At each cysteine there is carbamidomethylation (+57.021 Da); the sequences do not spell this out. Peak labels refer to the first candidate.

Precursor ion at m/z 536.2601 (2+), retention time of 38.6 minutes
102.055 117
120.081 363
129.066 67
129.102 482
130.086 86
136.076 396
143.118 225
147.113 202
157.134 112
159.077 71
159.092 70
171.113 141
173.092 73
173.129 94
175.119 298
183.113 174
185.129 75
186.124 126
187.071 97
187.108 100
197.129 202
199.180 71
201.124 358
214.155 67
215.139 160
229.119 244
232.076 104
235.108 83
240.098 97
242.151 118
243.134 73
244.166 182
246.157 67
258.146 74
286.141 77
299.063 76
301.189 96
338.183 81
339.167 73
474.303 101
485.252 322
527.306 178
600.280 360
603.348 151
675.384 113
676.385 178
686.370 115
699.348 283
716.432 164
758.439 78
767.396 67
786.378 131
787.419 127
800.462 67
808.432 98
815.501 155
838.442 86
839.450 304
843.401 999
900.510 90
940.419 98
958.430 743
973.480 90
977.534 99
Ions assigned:
* 175.12 = y1 +R
* 338.18 = y2 +Y
* 485.25 = y3 +F
* 600.28 = y4 +D
* 699.35 = y5 +V
* 786.38 = y6 +S
* 843.40 = y7 +G
* 958.43 = y8 +D
* 229.12 = b2 +ID
* 286.14 = b3 +G
* 940.42 = y8-H2O
* 201.12 = a2
* 258.15 = a3
* 187.11 = int SV
* 120.08 = immonium F
* 136.08 = immonium Y
Putative IDs: {"IDGSVDFYR": 0.50, "LDGSVDFYR": 0.50}

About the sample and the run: Recorded for this sample: organism: Pseudodiploria clivosa; material: coral nubbin (tissue with skeleton). The protease here was trypsin. MS/MS acquired on Orbitrap Fusion Lumos.